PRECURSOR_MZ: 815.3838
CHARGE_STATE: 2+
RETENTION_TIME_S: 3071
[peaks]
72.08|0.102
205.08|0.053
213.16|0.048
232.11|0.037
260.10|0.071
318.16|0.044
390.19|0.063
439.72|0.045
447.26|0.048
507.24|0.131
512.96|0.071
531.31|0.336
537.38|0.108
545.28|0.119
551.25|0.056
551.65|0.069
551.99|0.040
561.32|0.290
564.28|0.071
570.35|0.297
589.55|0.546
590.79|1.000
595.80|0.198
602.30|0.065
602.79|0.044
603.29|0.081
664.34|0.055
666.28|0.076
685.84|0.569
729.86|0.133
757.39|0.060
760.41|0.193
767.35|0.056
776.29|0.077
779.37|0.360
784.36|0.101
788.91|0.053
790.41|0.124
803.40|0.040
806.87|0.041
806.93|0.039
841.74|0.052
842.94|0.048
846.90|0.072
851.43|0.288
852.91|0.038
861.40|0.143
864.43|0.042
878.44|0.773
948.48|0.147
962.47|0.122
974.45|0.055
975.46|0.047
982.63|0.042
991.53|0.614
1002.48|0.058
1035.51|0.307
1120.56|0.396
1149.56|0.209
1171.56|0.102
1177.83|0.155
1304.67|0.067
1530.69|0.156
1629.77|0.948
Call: VC[Carbamidomethyl]PTHMDDLAETLK
Confidence in the match: 90%
Modifications: carbamidomethylation on C2
Chemical formula: C68H112N18O24S2
Calculated monoisotopic mass: 1628.7538 Da
Precursor error: -0.5 ppm
Matched intensity: 22%
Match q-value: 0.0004
Precursor neutral mass: 1628.753 Da
Order taken from the database: P3-H5, M6-L9, A10-K14
Labelled peaks: 232.11 [a2+]; 260.10 [b2+]; 561.32 [y5+]; 685.84 [y12++]; 806.87 [parent-NH3++]; 1035.51 [y9+]; 1530.69 [y13+]; 1629.77 [parent+]

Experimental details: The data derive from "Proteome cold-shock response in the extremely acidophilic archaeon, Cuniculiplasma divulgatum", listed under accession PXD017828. Species: Cuniculiplasma divulgatum. Conditions of this sample: strain: S5 (JCM 30642T); material: cells; medium: modified DSMZ medium 88. Proteolysis: trypsin.